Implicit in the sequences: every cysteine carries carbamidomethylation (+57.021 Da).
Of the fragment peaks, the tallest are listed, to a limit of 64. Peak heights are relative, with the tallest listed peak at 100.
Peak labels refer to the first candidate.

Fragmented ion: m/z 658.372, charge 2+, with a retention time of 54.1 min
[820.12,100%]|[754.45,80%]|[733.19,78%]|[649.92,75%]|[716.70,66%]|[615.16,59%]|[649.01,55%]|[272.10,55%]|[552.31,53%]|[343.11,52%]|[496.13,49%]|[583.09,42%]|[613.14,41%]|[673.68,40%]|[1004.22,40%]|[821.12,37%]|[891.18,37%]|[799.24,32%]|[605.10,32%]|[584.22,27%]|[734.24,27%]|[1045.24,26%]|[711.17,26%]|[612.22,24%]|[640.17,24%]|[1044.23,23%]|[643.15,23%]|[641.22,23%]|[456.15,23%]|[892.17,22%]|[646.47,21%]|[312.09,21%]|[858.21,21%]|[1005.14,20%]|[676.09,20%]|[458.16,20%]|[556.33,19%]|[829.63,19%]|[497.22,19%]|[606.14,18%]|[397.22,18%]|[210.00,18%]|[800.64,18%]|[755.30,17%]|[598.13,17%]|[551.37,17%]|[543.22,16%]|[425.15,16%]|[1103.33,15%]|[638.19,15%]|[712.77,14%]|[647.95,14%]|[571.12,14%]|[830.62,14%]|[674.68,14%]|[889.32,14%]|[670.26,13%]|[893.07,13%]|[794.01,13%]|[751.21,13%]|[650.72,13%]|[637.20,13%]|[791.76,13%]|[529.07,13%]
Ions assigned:
272.10	y2 +PR
343.11	y3 +A
458.16	y4 +N[Deamidated]
605.10	y5 +F
676.09	y6 +A
733.19	y7 +G
820.12	y8 +S
891.18	y9 +A
1004.22	y10 +I
1103.33	y11 +V
552.31	y11^2
312.09	b3 +LVV
425.15	b4 +I
496.13	b5 +A
583.09	b6 +S
640.17	b7 +G
711.17	b8 +A
858.21	b9 +F
1044.23	b11 +N[Deamidated]A
397.22	a4
649.01	precursor-H2O^2
497.22	b5 iso1
734.24	y7 iso1
821.12	y8 iso1
892.17	y9 iso1
1005.14	y10 iso1
Sequences that fit:
#1 LVVIASGAFN[Deamidated]APR: 0.99
Mods: deamidation on N10
Intensity explained: 50%
Bonds covered: 10 of 12
Precursor neutral mass: 1314.729 Da
Residues the ladder does not order: L1-V2, P12-R13

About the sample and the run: Proteolysis: trypsin. The method of fragmentation was CID. Fragment tolerance: 0.5 m/z.